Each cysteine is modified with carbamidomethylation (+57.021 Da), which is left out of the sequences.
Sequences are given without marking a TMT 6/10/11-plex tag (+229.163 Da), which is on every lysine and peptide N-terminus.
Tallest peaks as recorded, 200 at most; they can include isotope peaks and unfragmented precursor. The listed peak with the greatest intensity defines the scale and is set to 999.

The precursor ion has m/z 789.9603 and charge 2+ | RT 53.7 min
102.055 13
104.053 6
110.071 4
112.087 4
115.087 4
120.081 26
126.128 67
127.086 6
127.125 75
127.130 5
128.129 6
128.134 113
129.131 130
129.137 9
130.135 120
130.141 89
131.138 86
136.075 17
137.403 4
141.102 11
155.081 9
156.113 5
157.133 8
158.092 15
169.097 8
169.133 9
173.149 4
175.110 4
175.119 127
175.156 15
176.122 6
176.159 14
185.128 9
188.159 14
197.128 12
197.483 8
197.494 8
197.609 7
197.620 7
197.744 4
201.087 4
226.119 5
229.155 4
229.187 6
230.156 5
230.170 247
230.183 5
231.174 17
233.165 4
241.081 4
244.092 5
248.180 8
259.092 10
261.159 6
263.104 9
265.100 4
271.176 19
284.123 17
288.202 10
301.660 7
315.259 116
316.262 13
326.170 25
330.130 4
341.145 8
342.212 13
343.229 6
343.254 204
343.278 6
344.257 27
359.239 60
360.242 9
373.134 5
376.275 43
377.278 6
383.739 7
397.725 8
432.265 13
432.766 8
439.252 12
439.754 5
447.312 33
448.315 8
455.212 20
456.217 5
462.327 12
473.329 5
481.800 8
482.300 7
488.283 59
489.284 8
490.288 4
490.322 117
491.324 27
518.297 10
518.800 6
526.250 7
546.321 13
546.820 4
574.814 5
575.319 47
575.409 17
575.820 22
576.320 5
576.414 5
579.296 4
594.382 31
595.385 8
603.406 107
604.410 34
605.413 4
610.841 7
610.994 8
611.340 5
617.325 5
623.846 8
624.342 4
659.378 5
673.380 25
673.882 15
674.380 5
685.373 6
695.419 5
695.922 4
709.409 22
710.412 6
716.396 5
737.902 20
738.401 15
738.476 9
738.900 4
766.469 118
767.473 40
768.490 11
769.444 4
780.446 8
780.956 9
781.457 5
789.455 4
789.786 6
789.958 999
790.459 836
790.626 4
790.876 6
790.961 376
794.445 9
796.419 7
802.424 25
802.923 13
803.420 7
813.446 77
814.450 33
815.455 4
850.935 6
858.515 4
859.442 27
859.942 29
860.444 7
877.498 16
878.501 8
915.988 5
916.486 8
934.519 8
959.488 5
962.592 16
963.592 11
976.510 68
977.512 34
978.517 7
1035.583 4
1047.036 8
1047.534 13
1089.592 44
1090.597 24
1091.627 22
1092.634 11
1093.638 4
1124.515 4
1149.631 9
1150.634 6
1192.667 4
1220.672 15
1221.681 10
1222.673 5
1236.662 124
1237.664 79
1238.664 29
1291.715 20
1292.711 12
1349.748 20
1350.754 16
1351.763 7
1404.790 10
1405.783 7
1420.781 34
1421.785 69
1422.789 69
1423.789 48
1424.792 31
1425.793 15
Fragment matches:
immonium E: 102.06
immonium R-NH3: 112.09
immonium F: 120.08
reporter: 126.13
reporter: 127.13
reporter: 127.13
reporter: 128.13
reporter: 128.13
reporter: 129.13
reporter: 129.14
reporter: 130.14
reporter: 130.14
reporter: 131.14
immonium Y: 136.08
int AI-CO: 157.13
y1-NH3+: 158.09
int PV-CO: 169.13
y1+: 175.12
y1+ isotope: 176.12
int AI: 185.13
int PV: 197.13
int EA: 201.09
intact tag: 230.17
intact tag isotope: 231.17
int FI-CO: 233.17
int EE-H2O: 241.08
int EE: 259.09
int FI: 261.16
y2-NH3+: 271.18
y2+: 288.20
a1+: 315.26
a1+ isotope: 316.26
int PVE: 326.17
int EEA: 330.13
y3-NH3+: 342.21
b1+: 343.25
b1+ isotope: 344.26
y3+: 359.24
y3+ isotope: 360.24
int PVEE: 455.21
int PVEE isotope: 456.22
a2+: 462.33
y4+: 488.28
y4+ isotope: 489.28
y4+ 2nd isotope: 490.29
b2+: 490.32
b2+ isotope: 491.32
int PVEEA: 526.25
a3+: 575.41
a3+ isotope: 576.41
b3+: 603.41
b3+ isotope: 604.41
b3+ 2nd isotope: 605.41
y5+: 617.33
y6+: 716.40
a4+: 738.48
b4+: 766.47
b4+ isotope: 767.47
p-H2O++: 780.96
p-H2O++ isotope: 781.46
p++: 789.96
p++ isotope: 790.46
p++ 2nd isotope: 790.96
y7-NH3+: 796.42
y7+: 813.45
y7+ isotope: 814.45
y7+ 2nd isotope: 815.46
y8-NH3+: 959.49
b6+: 962.59
b6+ isotope: 963.59
y8+: 976.51
y8+ isotope: 977.51
y8+ 2nd isotope: 978.52
y9+: 1089.59
y9+ isotope: 1090.60
b7+: 1091.63
b7+ isotope: 1092.63
b7+ 2nd isotope: 1093.64
b8+: 1220.67
b8+ isotope: 1221.68
y10+: 1236.66
y10+ isotope: 1237.66
y10+ 2nd isotope: 1238.66
b9+: 1291.72
b9+ isotope: 1292.71
b10+: 1404.79
b10+ isotope: 1405.78
Candidates, best first: {"IFIYPVEEAIR": "99%"}
Calculated monoisotopic mass: 1577.9020 Da
Error: +2.5 ppm
Explained intensity: 80%
Backbone bonds with an ion: 10 of 10
Neutral mass: 1577.906 Da
Stretches of unproven order: none

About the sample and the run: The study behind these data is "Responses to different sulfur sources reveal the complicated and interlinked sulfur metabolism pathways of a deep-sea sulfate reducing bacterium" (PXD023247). Organism of origin: Oceanidesulfovibrio marinus. Experimental condition: run type: fraction series; strain: CS1; material: cells. The digesting enzyme was trypsin. Instrument: Q Exactive Plus; fragmentation: HCD.